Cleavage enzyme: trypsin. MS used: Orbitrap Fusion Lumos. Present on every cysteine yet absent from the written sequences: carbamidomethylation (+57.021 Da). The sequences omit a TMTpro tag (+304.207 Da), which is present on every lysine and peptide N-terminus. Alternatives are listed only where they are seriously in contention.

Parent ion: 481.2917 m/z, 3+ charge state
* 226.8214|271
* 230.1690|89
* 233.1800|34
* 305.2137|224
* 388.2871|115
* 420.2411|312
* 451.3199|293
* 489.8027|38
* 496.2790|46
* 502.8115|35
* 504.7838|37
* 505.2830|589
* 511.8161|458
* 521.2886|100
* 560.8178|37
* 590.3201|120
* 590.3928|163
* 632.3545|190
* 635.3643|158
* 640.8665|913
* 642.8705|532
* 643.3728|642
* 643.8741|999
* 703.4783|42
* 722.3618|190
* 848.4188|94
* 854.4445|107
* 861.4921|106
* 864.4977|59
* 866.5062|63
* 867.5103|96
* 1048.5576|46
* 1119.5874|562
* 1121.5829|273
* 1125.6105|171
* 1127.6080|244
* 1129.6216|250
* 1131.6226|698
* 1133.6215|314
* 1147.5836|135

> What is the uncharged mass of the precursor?
1440.853 Da, obtained as 3 × (m/z − 1.00728).

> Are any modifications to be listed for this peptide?
None.

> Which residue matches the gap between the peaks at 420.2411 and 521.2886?
It works out to 101.0475, which fits threonine (T) (residue mass 101.0477).

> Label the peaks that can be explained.
m/z 511.8161: y6^2
m/z 420.2411: b1
m/z 451.3199: y1
m/z 305.2137: cleaved tag
m/z 722.3618: b4
m/z 590.3928: y2-NH3
m/z 521.2886: b2
m/z 496.2790: b6^2
m/z 703.4783: y3-NH3
m/z 502.8115: y6-H2O^2

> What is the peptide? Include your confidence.
DTSNLRK, probability 0.95

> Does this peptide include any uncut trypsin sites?
Yes, 1; the enzyme did not cut after R6.